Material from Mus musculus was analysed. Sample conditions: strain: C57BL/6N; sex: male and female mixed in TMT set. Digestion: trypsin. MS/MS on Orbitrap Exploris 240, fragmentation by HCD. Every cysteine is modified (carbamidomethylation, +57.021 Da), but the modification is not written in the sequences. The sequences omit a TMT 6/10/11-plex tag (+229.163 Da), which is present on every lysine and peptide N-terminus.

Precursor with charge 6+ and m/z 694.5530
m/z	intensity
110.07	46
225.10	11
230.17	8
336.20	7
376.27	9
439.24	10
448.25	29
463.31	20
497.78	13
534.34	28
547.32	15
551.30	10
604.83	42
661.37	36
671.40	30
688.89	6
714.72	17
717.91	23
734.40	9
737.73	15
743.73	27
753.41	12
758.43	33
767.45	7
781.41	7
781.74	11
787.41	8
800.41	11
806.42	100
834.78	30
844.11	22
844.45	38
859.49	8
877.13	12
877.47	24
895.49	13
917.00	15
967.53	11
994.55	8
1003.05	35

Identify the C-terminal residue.
K (lysine).

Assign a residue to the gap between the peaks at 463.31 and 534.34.
Spacing 71.03 -> alanine (A), residue mass 71.04.

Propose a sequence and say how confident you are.
* YGTPEELKELVDTAHSMGIVVLLDVVHSHASK, probability 99%

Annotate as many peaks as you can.
110.07 Imm-H | 225.10 HS internal | 230.17 whole tag | 336.20 y4++ | 376.27 y1 | 439.24 y6-H2O++ | 448.25 y6++ | 463.31 y2 | 497.78 y7++ | 534.34 y3 | 547.32 y8++ | 551.30 b3 | 604.83 y9++ | 661.37 y10++ | 671.40 y4 | 688.89 b8++ | 714.72 b15+++ | 717.91 y11++ | 743.73 b16+++ | 753.41 b9++ | 758.43 y5 | 767.45 y12++ | 787.41 b17+++ | 806.42 b18+++ | 844.11 b19+++ | 844.45 b19+++ iso1 | 859.49 b11++ | 877.13 b20+++ | 877.47 b20+++ iso1 | 895.49 y6 | 917.00 b12++ | 967.53 b13++ | 1003.05 b14++

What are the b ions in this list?
b3, b8, b9, b11, b12, b13, b14, b15, b16, b17, b18, b19 and b20.

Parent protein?
1,4-alpha-glucan-branching enzyme (Gbe1, Q9D6Y9), residues 263 to 294; it is shared, with other genes numbering 1.

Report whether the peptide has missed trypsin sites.
The peptide has 1, after K8.